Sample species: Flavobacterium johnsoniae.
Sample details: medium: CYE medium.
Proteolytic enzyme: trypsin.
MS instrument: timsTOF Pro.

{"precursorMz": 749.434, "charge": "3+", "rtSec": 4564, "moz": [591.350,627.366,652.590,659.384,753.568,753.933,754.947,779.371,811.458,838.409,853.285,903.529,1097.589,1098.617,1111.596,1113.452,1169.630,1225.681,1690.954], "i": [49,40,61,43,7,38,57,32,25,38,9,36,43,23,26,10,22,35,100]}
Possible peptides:
* ESLLLAIPAIQPVQNENLKR (prob. 0.90)
PTMs: none; Bonds covered: 6 of 19; Order taken from the database: E1-L5, P8-I10, P12-N15, E16-R20
Fragment ions: y5 at 659.384, y9 at 1097.589, y10 at 1225.681, y13++ at 753.933, y15 at 1690.954, b6 at 627.366